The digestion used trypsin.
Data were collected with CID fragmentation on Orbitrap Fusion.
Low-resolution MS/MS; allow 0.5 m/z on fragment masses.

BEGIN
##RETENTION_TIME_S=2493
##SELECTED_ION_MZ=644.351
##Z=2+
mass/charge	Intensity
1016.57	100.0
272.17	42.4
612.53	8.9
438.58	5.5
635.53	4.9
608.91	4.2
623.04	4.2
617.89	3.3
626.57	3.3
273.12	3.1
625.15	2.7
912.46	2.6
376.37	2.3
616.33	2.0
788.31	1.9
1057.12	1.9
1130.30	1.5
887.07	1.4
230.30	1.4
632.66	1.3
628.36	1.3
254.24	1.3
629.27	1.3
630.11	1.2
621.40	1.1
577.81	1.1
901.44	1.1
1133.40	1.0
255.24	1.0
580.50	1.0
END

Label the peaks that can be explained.
  272.17 y2
  612.53 y5-NH3
  635.53 parent-H2O(2+)
  901.44 b6
  1016.57 b7

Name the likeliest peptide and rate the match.
(tmt)-VVAC(cam)ELDPR
Match probability: 98%
Lower-ranked matches: n/a

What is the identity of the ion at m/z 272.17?
Peak m/z 272.17 -> y2: the last 2 residues (PR), charge 1+.

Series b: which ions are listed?
b6 and b7.

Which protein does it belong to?
Dimethyladenosine transferase (DIMT1, Q9UNQ2), residues 81 to 89.